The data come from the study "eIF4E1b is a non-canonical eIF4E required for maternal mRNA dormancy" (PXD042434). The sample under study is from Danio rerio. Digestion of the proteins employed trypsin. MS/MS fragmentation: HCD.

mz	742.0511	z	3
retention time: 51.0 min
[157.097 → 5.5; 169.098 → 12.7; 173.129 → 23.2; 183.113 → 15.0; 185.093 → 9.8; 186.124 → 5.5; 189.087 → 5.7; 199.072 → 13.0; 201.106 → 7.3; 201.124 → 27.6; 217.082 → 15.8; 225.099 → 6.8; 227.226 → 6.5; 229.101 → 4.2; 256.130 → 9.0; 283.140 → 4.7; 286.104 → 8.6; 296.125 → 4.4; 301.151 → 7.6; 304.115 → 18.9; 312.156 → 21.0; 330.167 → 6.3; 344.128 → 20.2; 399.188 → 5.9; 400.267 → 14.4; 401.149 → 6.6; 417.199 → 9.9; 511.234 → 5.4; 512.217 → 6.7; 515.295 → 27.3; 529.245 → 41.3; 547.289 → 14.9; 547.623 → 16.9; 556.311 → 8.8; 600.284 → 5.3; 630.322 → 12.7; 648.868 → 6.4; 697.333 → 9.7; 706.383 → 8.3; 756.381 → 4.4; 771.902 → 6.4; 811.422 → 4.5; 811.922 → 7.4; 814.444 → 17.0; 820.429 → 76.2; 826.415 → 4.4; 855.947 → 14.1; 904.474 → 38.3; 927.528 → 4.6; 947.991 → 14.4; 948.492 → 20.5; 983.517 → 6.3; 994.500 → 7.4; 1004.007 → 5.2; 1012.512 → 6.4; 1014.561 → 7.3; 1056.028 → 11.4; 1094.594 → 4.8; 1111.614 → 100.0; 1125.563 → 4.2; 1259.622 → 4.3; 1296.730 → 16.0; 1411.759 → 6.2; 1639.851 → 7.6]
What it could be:
1. LSESPAPMDGKPSLAIDDRPK (0.99)
Modifications: none; Formula: C95H158N26O33S; Monoisotopic mass: 2223.1205 Da; Precursor error: +4.9 ppm; Protein match: Eukaryotic translation initiation factor 4 gamma 3 isoform X1 (eif4g3a, A0A8M3BDQ6); Position in protein: 392-412; Organism: Danio rerio; Order taken from the database: G10-K11, A15-I16, R19-K21
Interpreted peaks: 157.097 (int. SP-CO) | 169.098 (int. PA) | 173.129 (a2+) | 183.113 (b2-H2O+) | 185.093 (int. SP) | 186.124 (int. GK) | 189.087 (int. SE-CO) | 199.072 (int. SE-H2O) | 201.106 (int. PM-CO) | 201.124 (b2+) | 217.082 (int. SE) | 229.101 (int. PM) | 256.130 (int. SPA) | 286.104 (int. SES-H2O) | 301.151 (int. DGK) | 304.115 (int. SES) | 312.156 (b3-H2O+) | 330.167 (b3+) | 344.128 (int. PMD) | 399.188 (b4-H2O+) | 400.267 (y3+) | 401.149 (int. PMDG) | 417.199 (b4+) | 512.217 (int. PAPMD) | 515.295 (y4+) | 529.245 (int. PMDGK) | 556.311 (y10++) | 630.322 (y5+) | 648.868 (y12++) | 697.333 (b14-NH3++) | 706.383 (y13++) | 771.902 (y14++) | 811.422 (y15-H2O++) | 811.922 (y15-NH3++) | 814.444 (y7+) | 820.429 (y15++) | 855.947 (y16++) | 904.474 (y17++) | 927.528 (y8+) | 947.991 (y18++) | 948.492 (y18++ isotope) | 1004.007 (y19-NH3++) | 1012.512 (y19++) | 1014.561 (y9+) | 1056.028 (y20++) | 1094.594 (y10-NH3+) | 1111.614 (y10+) | 1296.730 (y12+) | 1411.759 (y13+) | 1639.851 (y15+)